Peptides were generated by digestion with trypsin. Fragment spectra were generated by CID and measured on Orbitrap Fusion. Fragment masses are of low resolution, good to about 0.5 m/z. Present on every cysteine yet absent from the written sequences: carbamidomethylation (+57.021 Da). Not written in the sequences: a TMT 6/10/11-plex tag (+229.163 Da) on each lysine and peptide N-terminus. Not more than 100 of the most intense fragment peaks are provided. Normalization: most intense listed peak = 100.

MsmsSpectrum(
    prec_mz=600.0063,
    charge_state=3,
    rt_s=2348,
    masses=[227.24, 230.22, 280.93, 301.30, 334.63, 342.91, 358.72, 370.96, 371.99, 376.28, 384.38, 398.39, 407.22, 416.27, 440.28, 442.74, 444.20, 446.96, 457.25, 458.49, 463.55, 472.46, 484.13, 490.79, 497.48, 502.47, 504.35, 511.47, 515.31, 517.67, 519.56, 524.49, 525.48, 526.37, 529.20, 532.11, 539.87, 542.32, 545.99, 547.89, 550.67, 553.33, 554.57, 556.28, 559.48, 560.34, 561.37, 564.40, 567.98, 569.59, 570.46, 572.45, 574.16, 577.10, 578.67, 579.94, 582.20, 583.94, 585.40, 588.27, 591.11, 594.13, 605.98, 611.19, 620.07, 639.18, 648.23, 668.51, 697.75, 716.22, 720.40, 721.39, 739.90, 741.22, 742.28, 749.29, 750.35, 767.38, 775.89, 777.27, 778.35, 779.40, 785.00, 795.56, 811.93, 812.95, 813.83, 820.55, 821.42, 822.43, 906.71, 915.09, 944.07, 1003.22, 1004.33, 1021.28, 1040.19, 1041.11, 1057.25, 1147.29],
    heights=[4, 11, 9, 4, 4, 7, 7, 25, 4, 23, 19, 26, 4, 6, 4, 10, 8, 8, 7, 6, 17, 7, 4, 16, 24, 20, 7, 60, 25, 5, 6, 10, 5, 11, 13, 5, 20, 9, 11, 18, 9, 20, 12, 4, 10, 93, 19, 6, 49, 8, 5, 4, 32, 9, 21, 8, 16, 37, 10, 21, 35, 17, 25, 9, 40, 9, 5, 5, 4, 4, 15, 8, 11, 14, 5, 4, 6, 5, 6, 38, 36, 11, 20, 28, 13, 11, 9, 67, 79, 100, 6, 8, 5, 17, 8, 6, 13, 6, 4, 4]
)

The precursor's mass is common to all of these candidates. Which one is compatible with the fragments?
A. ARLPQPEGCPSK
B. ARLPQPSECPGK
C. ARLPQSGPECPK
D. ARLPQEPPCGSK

A
Compare the matched b and y ions: 22 for A, 14 for B, 11 for C and 16 for D.

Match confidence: secure
Marked peaks: 280.93 = y3++; 301.30 = b1; 376.28 = y1; 398.39 = b5++; 440.28 = b2-NH3; 446.96 = b6++; 457.25 = b2; 502.47 = y7++ or b7-H2O++; 511.47 = b7++; 539.87 = b8++; 542.32 = a3 or y3-H2O; 553.33 = b3-NH3; 560.34 = y3; 561.37 = y3 M+1; 594.13 = precursor-H2O+++; 620.07 = b9++; 668.51 = b10++; 720.40 = y4; 721.39 = y4 M+1; 777.27 = y5; 795.56 = b5